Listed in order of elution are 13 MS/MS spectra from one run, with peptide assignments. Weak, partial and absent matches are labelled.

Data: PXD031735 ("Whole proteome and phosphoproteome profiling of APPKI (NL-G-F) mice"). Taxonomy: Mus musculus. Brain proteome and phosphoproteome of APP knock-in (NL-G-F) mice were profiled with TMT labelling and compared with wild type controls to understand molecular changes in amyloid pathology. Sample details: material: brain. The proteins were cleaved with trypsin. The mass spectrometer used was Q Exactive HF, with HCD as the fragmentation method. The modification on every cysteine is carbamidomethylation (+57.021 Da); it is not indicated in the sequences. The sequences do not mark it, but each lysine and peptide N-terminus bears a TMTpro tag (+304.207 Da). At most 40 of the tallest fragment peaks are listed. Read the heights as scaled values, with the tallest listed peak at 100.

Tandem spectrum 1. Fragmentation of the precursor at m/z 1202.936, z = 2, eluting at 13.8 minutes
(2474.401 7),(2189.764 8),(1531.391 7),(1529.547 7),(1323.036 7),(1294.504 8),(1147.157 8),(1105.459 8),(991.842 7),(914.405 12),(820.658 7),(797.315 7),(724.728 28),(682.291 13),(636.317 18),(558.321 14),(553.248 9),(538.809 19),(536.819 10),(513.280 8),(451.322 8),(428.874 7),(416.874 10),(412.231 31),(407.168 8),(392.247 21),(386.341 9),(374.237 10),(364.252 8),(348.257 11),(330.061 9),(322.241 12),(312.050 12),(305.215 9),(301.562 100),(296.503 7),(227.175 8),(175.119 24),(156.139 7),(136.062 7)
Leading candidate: SEDYDAGGS[+79.9663]QDDEGS[+79.9663]HDR as its M+1 isotope
Certainty: 85%
Formula: C82[13C]7H133N25[15N]2O47P2
Share of listed intensity explained: 23%
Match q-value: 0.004
Fragment matches:
(2474.401 7) = unknown,(2189.764 8) = unknown,(1531.391 7) = unknown,(1529.547 7) = unknown,(1323.036 7) = unknown,(1294.504 8) = unknown,(1147.157 8) = unknown,(1105.459 8) = unknown,(991.842 7) = unknown,(914.405 12) = b5,(820.658 7) = unknown,(797.315 7) = y7-H3PO4,(724.728 28) = unknown,(682.291 13) = y6-H3PO4,(636.317 18) = b3,(558.321 14) = unknown,(553.248 9) = y5-H3PO4,(538.809 19) = unknown,(536.819 10) = unknown,(513.280 8) = unknown,(451.322 8) = unknown,(428.874 7) = unknown,(416.874 10) = unknown,(412.231 31) = unknown,(407.168 8) = unknown,(392.247 21) = b1,(386.341 9) = unknown,(374.237 10) = unknown,(364.252 8) = a1,(348.257 11) = unknown,(330.061 9) = unknown,(322.241 12) = unknown,(312.050 12) = unknown,(305.215 9) = whole tag,(301.562 100) = unknown,(296.503 7) = unknown,(227.175 8) = unknown,(175.119 24) = y1,(156.139 7) = unknown,(136.062 7) = unknown

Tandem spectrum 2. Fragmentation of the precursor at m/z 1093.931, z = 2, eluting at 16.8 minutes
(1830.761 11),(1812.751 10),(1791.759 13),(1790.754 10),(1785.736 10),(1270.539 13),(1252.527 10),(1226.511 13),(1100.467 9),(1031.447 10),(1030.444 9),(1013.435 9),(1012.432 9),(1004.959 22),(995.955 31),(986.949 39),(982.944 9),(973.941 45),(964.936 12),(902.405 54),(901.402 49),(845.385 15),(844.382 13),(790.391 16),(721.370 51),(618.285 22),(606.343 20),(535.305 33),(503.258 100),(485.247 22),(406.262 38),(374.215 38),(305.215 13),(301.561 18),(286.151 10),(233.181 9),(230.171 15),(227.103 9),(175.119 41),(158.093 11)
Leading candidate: TEADS[+79.9663]TS[+79.9663]EGPEDEAQR as its M+1 isotope
Certainty: 55%
Next best: TEADS[+79.9663]T[+79.9663]SEGPEDEAQR as its M+1 isotope, probability 30%; TEADST[+79.9663]S[+79.9663]EGPEDEAQR as its M+1 isotope, probability 10%
The site of the modification is ambiguous.
Species: Mus musculus
Fragment matches for the first candidate:
(1830.761 11) = unknown,(1812.751 10) = unknown,(1791.759 13) = unknown,(1790.754 10) = unknown,(1785.736 10) = unknown,(1270.539 13) = unknown,(1252.527 10) = unknown,(1226.511 13) = unknown,(1100.467 9) = unknown,(1031.447 10) = y9 iso1,(1030.444 9) = y9,(1013.435 9) = y9-H2O iso1,(1012.432 9) = y9-H2O,(1004.959 22) = unknown,(995.955 31) = unknown,(986.949 39) = unknown,(982.944 9) = unknown,(973.941 45) = unknown,(964.936 12) = unknown,(902.405 54) = y8 iso1,(901.402 49) = y8,(845.385 15) = y7 iso1,(844.382 13) = y7,(790.391 16) = b5-H3PO4,(721.370 51) = b4,(618.285 22) = y5,(606.343 20) = b3,(535.305 33) = b2,(503.258 100) = y4,(485.247 22) = y4-H2O,(406.262 38) = b1,(374.215 38) = y3,(305.215 13) = whole tag,(301.561 18) = unknown,(286.151 10) = y2-NH3,(233.181 9) = unknown,(230.171 15) = unknown,(227.103 9) = PE internal,(175.119 41) = y1,(158.093 11) = y1-NH3

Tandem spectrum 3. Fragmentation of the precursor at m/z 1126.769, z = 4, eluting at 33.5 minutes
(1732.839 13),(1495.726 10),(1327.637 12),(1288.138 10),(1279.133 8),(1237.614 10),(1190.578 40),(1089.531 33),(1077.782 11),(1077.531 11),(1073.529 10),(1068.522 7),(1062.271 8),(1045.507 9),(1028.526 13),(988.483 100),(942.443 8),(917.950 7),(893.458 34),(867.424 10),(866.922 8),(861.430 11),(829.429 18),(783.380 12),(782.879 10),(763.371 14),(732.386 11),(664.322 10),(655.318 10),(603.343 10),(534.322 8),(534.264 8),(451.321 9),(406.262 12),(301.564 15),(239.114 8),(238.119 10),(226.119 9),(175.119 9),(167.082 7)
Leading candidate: TQS[+79.9663]EESRPQSLQQPATSTTETPAS[+79.9663]PAHTTPQTQNTSGR as its M+2 isotope
Certainty: 85%
Formula: C171[13C]7H292N54[15N]2O76P2
Share of listed intensity explained: 75%
Species: Mus musculus
Fragment matches:
(1732.839 13) = y17-H3PO4,(1495.726 10) = y14,(1327.637 12) = y12,(1288.138 10) = unknown,(1279.133 8) = unknown,(1237.614 10) = unknown,(1190.578 40) = y11,(1089.531 33) = y10,(1077.782 11) = unknown,(1077.531 11) = unknown,(1073.529 10) = unknown,(1068.522 7) = unknown,(1062.271 8) = unknown,(1045.507 9) = unknown,(1028.526 13) = unknown,(988.483 100) = y9,(942.443 8) = b13 2+,(917.950 7) = unknown,(893.458 34) = b13-H3PO4 2+,(867.424 10) = y17-H3PO4 2+ iso1,(866.922 8) = y17-H3PO4 2+,(861.430 11) = b5-H3PO4,(829.429 18) = b12-H3PO4 2+,(783.380 12) = y15-H3PO4 2+ iso1,(782.879 10) = y15-H3PO4 2+,(763.371 14) = y7,(732.386 11) = b4-H3PO4,(664.322 10) = y12 2+,(655.318 10) = y12-H2O 2+,(603.343 10) = b3-H3PO4,(534.322 8) = b2,(534.264 8) = y5,(451.321 9) = unknown,(406.262 12) = b1,(301.564 15) = unknown,(239.114 8) = HT internal,(238.119 10) = unknown,(226.119 9) = PQ internal,(175.119 9) = y1,(167.082 7) = unknown

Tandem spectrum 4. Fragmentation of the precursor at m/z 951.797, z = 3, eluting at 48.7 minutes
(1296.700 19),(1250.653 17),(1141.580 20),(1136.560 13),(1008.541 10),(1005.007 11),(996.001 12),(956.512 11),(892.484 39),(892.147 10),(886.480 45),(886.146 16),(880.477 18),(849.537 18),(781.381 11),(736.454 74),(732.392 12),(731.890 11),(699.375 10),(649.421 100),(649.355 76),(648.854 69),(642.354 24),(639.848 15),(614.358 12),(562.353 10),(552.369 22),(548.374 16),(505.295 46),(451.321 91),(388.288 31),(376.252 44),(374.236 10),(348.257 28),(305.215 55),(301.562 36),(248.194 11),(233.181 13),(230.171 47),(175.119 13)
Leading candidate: AEHGSGLTRT[+79.9663]PSS[+79.9663]EEISPTK as its M+1 isotope
Certainty: 45%
Next best: AEHGSGLTRT[+79.9663]PS[+79.9663]SEEISPTK as its M+1 isotope, probability 45%
The site of the modification is ambiguous.
Species: Mus musculus
Fragment matches for the first candidate:
(1296.700 19) = b10-H3PO4,(1250.653 17) = unknown,(1141.580 20) = unknown,(1136.560 13) = unknown,(1008.541 10) = unknown,(1005.007 11) = unknown,(996.001 12) = unknown,(956.512 11) = b7,(892.484 39) = unknown,(892.147 10) = unknown,(886.480 45) = unknown,(886.146 16) = unknown,(880.477 18) = unknown,(849.537 18) = y5,(781.381 11) = unknown,(736.454 74) = y4,(732.392 12) = unknown,(731.890 11) = unknown,(699.375 10) = b4,(649.421 100) = y3,(649.355 76) = b10-H3PO4 2+ iso1,(648.854 69) = b10-H3PO4 2+,(642.354 24) = b3,(639.848 15) = unknown,(614.358 12) = a3,(562.353 10) = unknown,(552.369 22) = y2,(548.374 16) = unknown,(505.295 46) = b2,(451.321 91) = y1,(388.288 31) = unknown,(376.252 44) = b1,(374.236 10) = unknown,(348.257 28) = a1,(305.215 55) = whole tag,(301.562 36) = unknown,(248.194 11) = unknown,(233.181 13) = unknown,(230.171 47) = unknown,(175.119 13) = unknown

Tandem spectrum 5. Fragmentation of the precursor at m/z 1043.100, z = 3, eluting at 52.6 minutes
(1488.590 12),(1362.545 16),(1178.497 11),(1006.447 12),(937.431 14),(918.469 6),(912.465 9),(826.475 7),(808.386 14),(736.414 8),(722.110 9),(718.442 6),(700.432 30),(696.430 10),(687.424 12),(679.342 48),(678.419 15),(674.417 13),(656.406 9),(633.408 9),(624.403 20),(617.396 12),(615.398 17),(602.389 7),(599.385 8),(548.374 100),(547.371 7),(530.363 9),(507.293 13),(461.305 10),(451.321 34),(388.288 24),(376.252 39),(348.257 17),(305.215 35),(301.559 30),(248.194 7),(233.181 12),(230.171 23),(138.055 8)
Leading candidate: AMGDEES[+79.9663]GDS[+79.9663]DGS[+79.9663]PKTS[+79.9663]PK
Certainty: 95%
Formula: C98[13C]21H198N24[15N]6O56P4S
Share of listed intensity explained: 56%
Species: Mus musculus
Fragment matches:
(1488.590 12) = unknown,(1362.545 16) = unknown,(1178.497 11) = b9-H3PO4,(1006.447 12) = b7-H3PO4,(937.431 14) = b6,(918.469 6) = unknown,(912.465 9) = unknown,(826.475 7) = unknown,(808.386 14) = b5,(736.414 8) = y8-H3PO4 2+,(722.110 9) = unknown,(718.442 6) = y4-H3PO4,(700.432 30) = unknown,(696.430 10) = unknown,(687.424 12) = unknown,(679.342 48) = b4,(678.419 15) = unknown,(674.417 13) = unknown,(656.406 9) = unknown,(633.408 9) = unknown,(624.403 20) = y6-H3PO4 2+,(617.396 12) = y3-H3PO4,(615.398 17) = unknown,(602.389 7) = unknown,(599.385 8) = unknown,(548.374 100) = y2,(547.371 7) = unknown,(530.363 9) = y2-H2O,(507.293 13) = b2,(461.305 10) = unknown,(451.321 34) = y1,(388.288 24) = unknown,(376.252 39) = b1,(348.257 17) = a1,(305.215 35) = whole tag,(301.559 30) = unknown,(248.194 7) = unknown,(233.181 12) = unknown,(230.171 23) = unknown,(138.055 8) = unknown

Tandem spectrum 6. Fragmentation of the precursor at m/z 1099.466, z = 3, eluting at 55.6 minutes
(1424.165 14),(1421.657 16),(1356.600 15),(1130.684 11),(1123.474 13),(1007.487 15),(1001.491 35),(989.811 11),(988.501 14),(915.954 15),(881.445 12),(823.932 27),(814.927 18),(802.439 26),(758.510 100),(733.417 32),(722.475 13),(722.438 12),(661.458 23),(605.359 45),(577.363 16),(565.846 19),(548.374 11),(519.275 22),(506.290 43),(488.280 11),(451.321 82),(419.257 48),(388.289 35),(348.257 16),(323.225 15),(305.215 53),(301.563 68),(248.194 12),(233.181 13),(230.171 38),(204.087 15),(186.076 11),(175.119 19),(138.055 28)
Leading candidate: NSVQS[+79.9663]GES[+79.9663]DS[+79.9663]DEEEESREPPIK
Certainty: 95%
Formula: C113[13C]14H207N30[15N]4O61P3
Share of listed intensity explained: 57%
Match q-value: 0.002
Species: Mus musculus
Fragment matches:
(1424.165 14) = unknown,(1421.657 16) = unknown,(1356.600 15) = unknown,(1130.684 11) = y7,(1123.474 13) = unknown,(1007.487 15) = unknown,(1001.491 35) = unknown,(989.811 11) = unknown,(988.501 14) = b7-H3PO4,(915.954 15) = y13-H3PO4 2+,(881.445 12) = y12 2+,(823.932 27) = y11 2+,(814.927 18) = y11-H2O 2+,(802.439 26) = b5-H3PO4,(758.510 100) = y4,(733.417 32) = b4,(722.475 13) = unknown,(722.438 12) = unknown,(661.458 23) = y3,(605.359 45) = b3,(577.363 16) = a3,(565.846 19) = y7 2+,(548.374 11) = unknown,(519.275 22) = unknown,(506.290 43) = b2,(488.280 11) = b2-H2O,(451.321 82) = y1,(419.257 48) = b1,(388.289 35) = unknown,(348.257 16) = unknown,(323.225 15) = unknown,(305.215 53) = whole tag,(301.563 68) = unknown,(248.194 12) = unknown,(233.181 13) = unknown,(230.171 38) = unknown,(204.087 15) = unknown,(186.076 11) = unknown,(175.119 19) = unknown,(138.055 28) = unknown

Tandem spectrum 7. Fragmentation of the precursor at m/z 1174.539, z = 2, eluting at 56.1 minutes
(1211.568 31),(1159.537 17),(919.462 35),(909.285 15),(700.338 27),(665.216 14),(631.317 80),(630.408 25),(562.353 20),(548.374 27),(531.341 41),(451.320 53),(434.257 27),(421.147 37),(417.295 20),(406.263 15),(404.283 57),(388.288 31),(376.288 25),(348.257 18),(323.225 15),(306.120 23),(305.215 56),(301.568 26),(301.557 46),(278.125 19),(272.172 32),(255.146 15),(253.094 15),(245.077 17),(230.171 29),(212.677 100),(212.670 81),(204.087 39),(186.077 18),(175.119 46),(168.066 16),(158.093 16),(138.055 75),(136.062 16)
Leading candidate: VASVEEGDETLDS[+79.9663]PGSQSR as its M+1 isotope
Certainty: 60%
Fragment matches:
(1211.568 31) = unknown,(1159.537 17) = unknown,(919.462 35) = unknown,(909.285 15) = unknown,(700.338 27) = y7-H3PO4,(665.216 14) = unknown,(631.317 80) = y6,(630.408 25) = unknown,(562.353 20) = b3,(548.374 27) = unknown,(531.341 41) = unknown,(451.320 53) = unknown,(434.257 27) = unknown,(421.147 37) = unknown,(417.295 20) = unknown,(406.263 15) = unknown,(404.283 57) = b1,(388.288 31) = unknown,(376.288 25) = a1,(348.257 18) = unknown,(323.225 15) = unknown,(306.120 23) = unknown,(305.215 56) = whole tag,(301.568 26) = unknown,(301.557 46) = unknown,(278.125 19) = unknown,(272.172 32) = unknown,(255.146 15) = unknown,(253.094 15) = unknown,(245.077 17) = unknown,(230.171 29) = unknown,(212.677 100) = unknown,(212.670 81) = unknown,(204.087 39) = unknown,(186.077 18) = unknown,(175.119 46) = y1,(168.066 16) = unknown,(158.093 16) = y1-NH3,(138.055 75) = unknown,(136.062 16) = unknown

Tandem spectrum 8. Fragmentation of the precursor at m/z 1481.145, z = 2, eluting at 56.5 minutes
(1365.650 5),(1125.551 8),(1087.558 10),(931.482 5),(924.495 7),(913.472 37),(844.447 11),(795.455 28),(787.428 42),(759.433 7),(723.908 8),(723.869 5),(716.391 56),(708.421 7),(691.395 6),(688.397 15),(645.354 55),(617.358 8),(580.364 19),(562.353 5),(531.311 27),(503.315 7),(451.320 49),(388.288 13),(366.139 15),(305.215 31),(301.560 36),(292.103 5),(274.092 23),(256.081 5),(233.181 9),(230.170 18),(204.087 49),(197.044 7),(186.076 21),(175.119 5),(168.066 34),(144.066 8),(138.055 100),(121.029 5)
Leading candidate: PENAAGS[+79.9663]PDEEDYDYESQEK
Certainty: 99%
Formula: C110[13C]14H184N25[15N]4O52P
Share of listed intensity explained: 54%
Species: Mus musculus
Fragment matches:
(1365.650 5) = y8,(1125.551 8) = b9-H3PO4,(1087.558 10) = y6,(931.482 5) = unknown,(924.495 7) = y5,(913.472 37) = b7-H3PO4,(844.447 11) = b6,(795.455 28) = y4,(787.428 42) = b5,(759.433 7) = a5,(723.908 8) = unknown,(723.869 5) = unknown,(716.391 56) = b4,(708.421 7) = y3,(691.395 6) = y3-NH3,(688.397 15) = a4,(645.354 55) = b3,(617.358 8) = a3,(580.364 19) = y2,(562.353 5) = y2-H2O,(531.311 27) = b2,(503.315 7) = a2,(451.320 49) = y1,(388.288 13) = unknown,(366.139 15) = unknown,(305.215 31) = whole tag,(301.560 36) = unknown,(292.103 5) = unknown,(274.092 23) = unknown,(256.081 5) = unknown,(233.181 9) = unknown,(230.170 18) = unknown,(204.087 49) = unknown,(197.044 7) = unknown,(186.076 21) = unknown,(175.119 5) = unknown,(168.066 34) = unknown,(144.066 8) = unknown,(138.055 100) = unknown,(121.029 5) = unknown

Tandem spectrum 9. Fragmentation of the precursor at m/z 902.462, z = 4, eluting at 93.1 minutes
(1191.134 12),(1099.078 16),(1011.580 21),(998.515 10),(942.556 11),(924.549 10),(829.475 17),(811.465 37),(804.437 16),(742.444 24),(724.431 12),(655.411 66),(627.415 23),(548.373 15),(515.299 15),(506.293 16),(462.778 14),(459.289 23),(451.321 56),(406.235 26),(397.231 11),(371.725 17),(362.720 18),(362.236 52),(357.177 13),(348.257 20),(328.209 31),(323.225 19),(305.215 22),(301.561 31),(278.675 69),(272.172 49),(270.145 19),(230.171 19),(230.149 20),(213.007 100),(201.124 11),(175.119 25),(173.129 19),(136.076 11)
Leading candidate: GPPVSSLSLASLNTGDSES[+79.9663]VHSGKRT[+79.9663]PR as its M+2 isotope
Certainty: 15%
Next best: GPPVSSLSLASLNTGDS[+79.9663]ESVHSGKRT[+79.9663]PR as its M+2 isotope, probability 15%; GPPVSSLSLASLNTGDSESVHS[+79.9663]GKRT[+79.9663]PR as its M+2 isotope, probability 15%; GPPVSSLSLAS[+79.9663]LNTGDSESVHSGKRT[+79.9663]PR as its M+2 isotope, probability 10%
The site of the modification is ambiguous.
Fragment matches for the first candidate:
(1191.134 12) = unknown,(1099.078 16) = unknown,(1011.580 21) = b8-H2O,(998.515 10) = unknown,(942.556 11) = b7,(924.549 10) = b7-H2O,(829.475 17) = b6,(811.465 37) = b6-H2O,(804.437 16) = unknown,(742.444 24) = b5,(724.431 12) = b5-H2O,(655.411 66) = b4,(627.415 23) = a4,(548.373 15) = unknown,(515.299 15) = unknown,(506.293 16) = unknown,(462.778 14) = unknown,(459.289 23) = b2,(451.321 56) = unknown,(406.235 26) = unknown,(397.231 11) = unknown,(371.725 17) = unknown,(362.720 18) = unknown,(362.236 52) = b1,(357.177 13) = unknown,(348.257 20) = unknown,(328.209 31) = unknown,(323.225 19) = unknown,(305.215 22) = whole tag,(301.561 31) = unknown,(278.675 69) = unknown,(272.172 49) = y2,(270.145 19) = unknown,(230.171 19) = unknown,(230.149 20) = unknown,(213.007 100) = unknown,(201.124 11) = unknown,(175.119 25) = y1,(173.129 19) = unknown,(136.076 11) = unknown

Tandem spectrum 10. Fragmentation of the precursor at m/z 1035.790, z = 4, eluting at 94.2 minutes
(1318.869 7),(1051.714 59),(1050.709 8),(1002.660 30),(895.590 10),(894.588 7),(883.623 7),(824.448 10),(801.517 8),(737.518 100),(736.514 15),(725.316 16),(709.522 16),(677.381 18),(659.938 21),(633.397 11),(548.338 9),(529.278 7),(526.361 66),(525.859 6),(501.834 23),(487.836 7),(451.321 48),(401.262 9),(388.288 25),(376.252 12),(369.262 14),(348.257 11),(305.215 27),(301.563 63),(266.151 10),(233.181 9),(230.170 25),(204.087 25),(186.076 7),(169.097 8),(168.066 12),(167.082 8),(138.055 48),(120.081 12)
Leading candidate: KPPAPPS[+79.9663]PVQSQS[+79.9663]PSTNWS[+79.9663]PAVPAKK
Certainty: 30%
Next best: KPPAPPS[+79.9663]PVQSQS[+79.9663]PS[+79.9663]TNWSPAVPAKK, probability 10%; KPPAPPS[+79.9663]PVQS[+79.9663]QSPSTNWS[+79.9663]PAVPAKK, probability 10%; KPPAPPS[+79.9663]PVQS[+79.9663]QS[+79.9663]PSTNWSPAVPAKK, probability 10%
The site of the modification is ambiguous.
Fragment matches for the first candidate:
(1318.869 7) = y7,(1051.714 59) = y4,(1050.709 8) = unknown,(1002.660 30) = b4,(895.590 10) = unknown,(894.588 7) = unknown,(883.623 7) = y2,(824.448 10) = unknown,(801.517 8) = unknown,(737.518 100) = b1,(736.514 15) = unknown,(725.316 16) = unknown,(709.522 16) = a1,(677.381 18) = unknown,(659.938 21) = y7 2+,(633.397 11) = b7-H3PO4 2+,(548.338 9) = unknown,(529.278 7) = unknown,(526.361 66) = y4 2+,(525.859 6) = unknown,(501.834 23) = b4 2+,(487.836 7) = unknown,(451.321 48) = y1,(401.262 9) = unknown,(388.288 25) = unknown,(376.252 12) = unknown,(369.262 14) = b1 2+,(348.257 11) = unknown,(305.215 27) = whole tag,(301.563 63) = unknown,(266.151 10) = PPA internal,(233.181 9) = unknown,(230.170 25) = unknown,(204.087 25) = unknown,(186.076 7) = unknown,(169.097 8) = PA internal,(168.066 12) = unknown,(167.082 8) = unknown,(138.055 48) = unknown,(120.081 12) = unknown

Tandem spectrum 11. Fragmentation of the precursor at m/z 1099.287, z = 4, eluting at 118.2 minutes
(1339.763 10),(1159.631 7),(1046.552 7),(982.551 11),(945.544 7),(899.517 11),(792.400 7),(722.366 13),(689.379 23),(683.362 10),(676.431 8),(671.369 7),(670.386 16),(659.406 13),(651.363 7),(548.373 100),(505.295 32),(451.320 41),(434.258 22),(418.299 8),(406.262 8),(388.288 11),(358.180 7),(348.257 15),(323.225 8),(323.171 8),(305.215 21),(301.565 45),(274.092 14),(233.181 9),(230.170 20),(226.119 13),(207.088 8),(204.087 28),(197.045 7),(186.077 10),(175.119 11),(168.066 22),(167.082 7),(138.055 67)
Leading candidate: EAPSPLM[+15.9949]IHS[+79.9663]PQMPQFQSLTHQS[+79.9663]PPQQNVQPK as its M+2 isotope
Certainty: 60%
Next best: EAPSPLM[+15.9949]IHS[+79.9663]PQMPQFQS[+79.9663]LTHQSPPQQNVQPK as its M+2 isotope, probability 15%; EAPSPLM[+15.9949]IHS[+79.9663]PQMPQFQSLT[+79.9663]HQSPPQQNVQPK as its M+2 isotope, probability 10%
The site of the modification is ambiguous.
Species: Mus musculus
Fragment matches for the first candidate:
(1339.763 10) = y9,(1159.631 7) = b8,(1046.552 7) = b7,(982.551 11) = b7-CH4SO,(945.544 7) = unknown,(899.517 11) = b6,(792.400 7) = unknown,(722.366 13) = unknown,(689.379 23) = b4,(683.362 10) = b10-H3PO4 2+,(676.431 8) = y3,(671.369 7) = b4-H2O,(670.386 16) = y9 2+,(659.406 13) = y3-NH3,(651.363 7) = unknown,(548.373 100) = y2,(505.295 32) = b2,(451.320 41) = y1,(434.258 22) = b1,(418.299 8) = unknown,(406.262 8) = a1,(388.288 11) = unknown,(358.180 7) = PLM[+15.9949] internal,(348.257 15) = unknown,(323.225 8) = unknown,(323.171 8) = PPQ internal,(305.215 21) = whole tag,(301.565 45) = unknown,(274.092 14) = unknown,(233.181 9) = unknown,(230.170 20) = unknown,(226.119 13) = PQ internal,(207.088 8) = unknown,(204.087 28) = unknown,(197.045 7) = unknown,(186.077 10) = unknown,(175.119 11) = unknown,(168.066 22) = unknown,(167.082 7) = unknown,(138.055 67) = unknown

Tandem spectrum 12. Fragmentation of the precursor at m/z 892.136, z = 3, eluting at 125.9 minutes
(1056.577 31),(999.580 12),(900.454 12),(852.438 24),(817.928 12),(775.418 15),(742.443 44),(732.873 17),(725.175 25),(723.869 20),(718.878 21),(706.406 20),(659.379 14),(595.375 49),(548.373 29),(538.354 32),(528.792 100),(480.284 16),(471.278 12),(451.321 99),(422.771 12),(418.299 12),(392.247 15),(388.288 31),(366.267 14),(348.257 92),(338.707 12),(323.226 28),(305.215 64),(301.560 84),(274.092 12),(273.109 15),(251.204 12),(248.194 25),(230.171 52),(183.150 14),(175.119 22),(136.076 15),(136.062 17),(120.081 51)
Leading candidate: SQRPVSN[+0.9840]S[+79.9663]SSFLGSLFGSK
Certainty: 60%
Next best: SQRPVSNSS[+79.9663]SFLGSLFGSK as its M+1 isotope, probability 10%; SQRPVSNSSS[+79.9663]FLGSLFGSK as its M+1 isotope, probability 10%; SQRPVSNS[+79.9663]SSFLGSLFGSK as its M+1 isotope, probability 5%
Species: Mus musculus
Fragment matches for the first candidate:
(1056.577 31) = b7-H2O,(999.580 12) = y7,(900.454 12) = unknown,(852.438 24) = unknown,(817.928 12) = b13-H3PO4 2+,(775.418 15) = unknown,(742.443 44) = y4,(732.873 17) = b11-H3PO4 2+,(725.175 25) = unknown,(723.869 20) = unknown,(718.878 21) = unknown,(706.406 20) = unknown,(659.379 14) = b3-NH3,(595.375 49) = y3,(548.373 29) = unknown,(538.354 32) = y2,(528.792 100) = b7-H2O 2+,(480.284 16) = b6 2+,(471.278 12) = b6-H2O 2+,(451.321 99) = y1,(422.771 12) = unknown,(418.299 12) = unknown,(392.247 15) = b1,(388.288 31) = unknown,(366.267 14) = unknown,(348.257 92) = unknown,(338.707 12) = b3 2+,(323.226 28) = unknown,(305.215 64) = whole tag,(301.560 84) = unknown,(274.092 12) = unknown,(273.109 15) = unknown,(251.204 12) = unknown,(248.194 25) = unknown,(230.171 52) = unknown,(183.150 14) = unknown,(175.119 22) = unknown,(136.076 15) = unknown,(136.062 17) = unknown,(120.081 51) = imm(F)

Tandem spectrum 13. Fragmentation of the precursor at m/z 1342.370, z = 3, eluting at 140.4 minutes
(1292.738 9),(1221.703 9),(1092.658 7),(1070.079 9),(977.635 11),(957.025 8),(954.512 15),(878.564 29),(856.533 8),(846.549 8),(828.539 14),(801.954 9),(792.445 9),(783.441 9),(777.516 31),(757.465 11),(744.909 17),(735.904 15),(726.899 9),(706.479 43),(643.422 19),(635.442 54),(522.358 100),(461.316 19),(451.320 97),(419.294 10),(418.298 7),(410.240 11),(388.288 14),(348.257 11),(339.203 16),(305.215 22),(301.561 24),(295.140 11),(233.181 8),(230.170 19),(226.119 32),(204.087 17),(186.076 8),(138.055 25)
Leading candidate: RLS[+79.9663]NVSSSGSINLLES[+79.9663]PQLATLAEDVTAALAK as its M+1 isotope
Certainty: 70%
Next best: RLS[+79.9663]NVSSSGSINLLESPQLAT[+79.9663]LAEDVTAALAK as its M+1 isotope, probability 15%
The site of the modification is ambiguous.
Species: Mus musculus
Fragment matches for the first candidate:
(1292.738 9) = y10,(1221.703 9) = y9,(1092.658 7) = y8,(1070.079 9) = unknown,(977.635 11) = y7,(957.025 8) = unknown,(954.512 15) = b5,(878.564 29) = y6,(856.533 8) = b5-H3PO4,(846.549 8) = unknown,(828.539 14) = unknown,(801.954 9) = unknown,(792.445 9) = unknown,(783.441 9) = unknown,(777.516 31) = y5,(757.465 11) = b4-H3PO4,(744.909 17) = b12-H3PO4 2+,(735.904 15) = unknown,(726.899 9) = unknown,(706.479 43) = y4,(643.422 19) = b3-H3PO4,(635.442 54) = y3,(522.358 100) = y2,(461.316 19) = b1,(451.320 97) = y1,(419.294 10) = unknown,(418.298 7) = unknown,(410.240 11) = PQLA internal,(388.288 14) = unknown,(348.257 11) = unknown,(339.203 16) = PQL internal,(305.215 22) = whole tag,(301.561 24) = unknown,(295.140 11) = unknown,(233.181 8) = unknown,(230.170 19) = unknown,(226.119 32) = PQ internal,(204.087 17) = unknown,(186.076 8) = unknown,(138.055 25) = unknown